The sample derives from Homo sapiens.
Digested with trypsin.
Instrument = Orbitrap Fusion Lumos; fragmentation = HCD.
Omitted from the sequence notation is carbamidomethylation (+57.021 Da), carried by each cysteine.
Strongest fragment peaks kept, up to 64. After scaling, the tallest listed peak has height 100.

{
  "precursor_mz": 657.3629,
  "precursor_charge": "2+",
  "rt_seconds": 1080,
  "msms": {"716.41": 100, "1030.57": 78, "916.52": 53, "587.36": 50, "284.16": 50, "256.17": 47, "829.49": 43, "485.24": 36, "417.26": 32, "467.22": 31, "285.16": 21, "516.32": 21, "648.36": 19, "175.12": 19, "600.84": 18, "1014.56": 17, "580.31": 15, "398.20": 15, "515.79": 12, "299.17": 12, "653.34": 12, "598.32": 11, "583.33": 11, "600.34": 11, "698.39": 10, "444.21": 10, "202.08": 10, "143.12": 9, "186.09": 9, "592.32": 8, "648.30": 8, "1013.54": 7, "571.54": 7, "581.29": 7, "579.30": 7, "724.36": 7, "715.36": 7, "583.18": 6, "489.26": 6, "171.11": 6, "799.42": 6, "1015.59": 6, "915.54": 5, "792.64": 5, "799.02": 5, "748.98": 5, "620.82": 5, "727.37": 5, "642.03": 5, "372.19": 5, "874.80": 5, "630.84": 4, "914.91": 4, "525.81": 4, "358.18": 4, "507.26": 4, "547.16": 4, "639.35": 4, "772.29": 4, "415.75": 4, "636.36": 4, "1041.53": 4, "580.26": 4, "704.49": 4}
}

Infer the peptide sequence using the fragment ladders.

The precursor at m/z 657.3629 with charge 2+ has a neutral mass of 1312.711 Da.

y ions read from the C-terminal end; the starting point is water plus a proton (19.018):
y1 175.12: +156.10 = R
y(n) 417.26: +242.14 = tentatively E + L/I, or K + N, order unknown
y(n) 516.32: +99.06 = V
y(n) 587.36: +71.04 = A
y(n) 716.41: +129.05 = E
y(n) 829.49: +113.08 = L/I
y(n) 916.52: +87.03 = S
y(n) 1030.57: +114.05 = N
Beyond the last y ion, up to the whole peptide (MH+): 283.15 = tentatively P + W, order unknown

Series: b; read from: N-terminus; start: a proton (1.007):
b(n) 284.16: +283.15 = a gap of unknown composition
b(n) 398.20: +114.04 = N
b(n) 485.24: +87.04 = S
b(n) 598.32: +113.08 = L/I
b(n) 727.37: +129.05 = E

These singly charged ions give only part of the sequence: [gap 283.15]NSLEAV[gap 242.14]R. L = Leu or Ile.

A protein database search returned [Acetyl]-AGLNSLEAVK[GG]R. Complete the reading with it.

Gap 283.15 -> [Acetyl]-AGL (283.153)
Gap 242.14 -> K[GG] (242.138)
Its calculated mass is 1312.710 Da, and the precursor gives 1312.711.

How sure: 0.99
Annotation: 716.41: y5 | 1030.57: y8 | 916.52: y7 | 587.36: y4 | 284.16: b3 | 256.17: a3 | 829.49: y6 | 485.24: b5 | 417.26: y2 | 467.22: b5-H2O | 285.16: internal-GLN | 516.32: y3 | 648.36: precursor-H2O 2+ | 175.12: y1 | 600.84: y10 2+ | 580.31: b6-H2O | 398.20: b4 | 515.79: y8 2+ | 598.32: b6 | 698.39: y5-H2O | 444.21: internal-NSLE | 202.08: internal-NS | 143.12: internal-GL-CO | 592.32: y10-NH3 2+ | 1013.54: y8-NH3 | 581.29: b6-NH3 | 171.11: internal-GL | 727.37: b7 | 372.19: internal-GLNS